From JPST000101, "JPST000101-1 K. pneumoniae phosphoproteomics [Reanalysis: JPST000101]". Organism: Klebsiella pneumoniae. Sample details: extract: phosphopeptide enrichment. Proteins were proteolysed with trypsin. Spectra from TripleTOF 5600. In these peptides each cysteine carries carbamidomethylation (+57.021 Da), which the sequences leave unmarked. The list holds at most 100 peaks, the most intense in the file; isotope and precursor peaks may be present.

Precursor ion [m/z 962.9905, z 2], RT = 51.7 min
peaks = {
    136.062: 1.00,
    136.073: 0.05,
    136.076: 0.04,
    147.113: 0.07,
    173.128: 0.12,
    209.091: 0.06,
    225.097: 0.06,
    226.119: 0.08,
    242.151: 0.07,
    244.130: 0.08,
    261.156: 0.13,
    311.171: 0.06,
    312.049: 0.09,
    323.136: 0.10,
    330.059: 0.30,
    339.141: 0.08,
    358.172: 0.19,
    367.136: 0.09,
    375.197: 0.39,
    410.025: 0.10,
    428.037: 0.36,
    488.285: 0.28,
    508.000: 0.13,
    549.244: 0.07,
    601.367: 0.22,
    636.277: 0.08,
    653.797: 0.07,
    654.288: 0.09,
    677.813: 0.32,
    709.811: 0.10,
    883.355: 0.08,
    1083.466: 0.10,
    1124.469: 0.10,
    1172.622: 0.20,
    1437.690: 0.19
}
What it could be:
1) SIN[Deamidated]GGHSVSNELQLLNNK, probability 75%
Neutral mass: 1923.966 Da
Interpreted peaks: y1 (147.113), a2 (173.128), internal-HS (225.097), internal-LQ (242.151), y2-NH3 (244.130), y2 (261.156), internal-GGHS (339.141), y3-NH3 (358.172), internal-N[Deamidated]GGH (367.136), y3 (375.197), y4 (488.285), b6-H2O (549.244), y5 (601.367), b7-H2O (636.277), b13-H2O++ (653.797), b7 (654.288), b11 (1083.466), y10 (1172.622), b14 (1437.690)